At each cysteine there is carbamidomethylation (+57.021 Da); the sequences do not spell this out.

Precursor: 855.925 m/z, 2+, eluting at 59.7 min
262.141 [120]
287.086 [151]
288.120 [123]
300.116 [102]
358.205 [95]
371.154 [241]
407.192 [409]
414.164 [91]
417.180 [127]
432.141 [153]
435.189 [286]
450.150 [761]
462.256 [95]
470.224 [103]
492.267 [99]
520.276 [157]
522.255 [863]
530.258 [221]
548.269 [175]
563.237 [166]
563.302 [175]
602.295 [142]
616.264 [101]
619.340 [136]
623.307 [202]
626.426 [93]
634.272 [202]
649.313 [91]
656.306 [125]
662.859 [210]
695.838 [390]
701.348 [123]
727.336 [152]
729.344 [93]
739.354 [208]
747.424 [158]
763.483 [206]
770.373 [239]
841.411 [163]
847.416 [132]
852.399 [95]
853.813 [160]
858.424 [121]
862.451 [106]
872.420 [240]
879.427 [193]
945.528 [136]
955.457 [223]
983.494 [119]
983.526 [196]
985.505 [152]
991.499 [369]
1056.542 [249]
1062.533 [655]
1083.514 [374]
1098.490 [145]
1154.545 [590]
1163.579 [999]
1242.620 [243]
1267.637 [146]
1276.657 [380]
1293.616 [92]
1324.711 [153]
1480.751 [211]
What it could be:
1. TEGFITAEDLASSLEK - almost certain
Modified residues: none | Formula: C74H119N17O29 | Theoretical neutral mass: 1709.8360 Da | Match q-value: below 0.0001 | Order taken from the database: T1-E2, L10-A11, S12-K16
What each peak is:
262.141 [120] ?
287.086 [151] ?
288.120 [123] b3
300.116 [102] ?
358.205 [95] ?
371.154 [241] ?
407.192 [409] a4
414.164 [91] ?
417.180 [127] b4-H2O
432.141 [153] ?
435.189 [286] b4
450.150 [761] ?
462.256 [95] ?
470.224 [103] ?
492.267 [99] ?
520.276 [157] a5
522.255 [863] ?
530.258 [221] b5-H2O
548.269 [175] b5
563.237 [166] ?
563.302 [175] y5
602.295 [142] ?
616.264 [101] ?
619.340 [136] ?
623.307 [202] ?
626.426 [93] ?
634.272 [202] ?
649.313 [91] b6
656.306 [125] ?
662.859 [210] ?
695.838 [390] ?
701.348 [123] ?
727.336 [152] ?
729.344 [93] ?
739.354 [208] ?
747.424 [158] y7
763.483 [206] ?
770.373 [239] ?
841.411 [163] ?
847.416 [132] prec-NH3++
852.399 [95] ?
853.813 [160] ?
858.424 [121] ?
862.451 [106] y8
872.420 [240] ?
879.427 [193] ?
945.528 [136] ?
955.457 [223] ?
983.494 [119] ?
983.526 [196] ?
985.505 [152] ?
991.499 [369] y9
1056.542 [249] ?
1062.533 [655] y10
1083.514 [374] ?
1098.490 [145] ?
1154.545 [590] ?
1163.579 [999] y11
1242.620 [243] ?
1267.637 [146] ?
1276.657 [380] y12
1293.616 [92] ?
1324.711 [153] ?
1480.751 [211] y14

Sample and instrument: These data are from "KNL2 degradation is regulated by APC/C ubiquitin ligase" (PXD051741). Sample species: Arabidopsis thaliana. Enzyme: trypsin. Note that the instrument was maXis.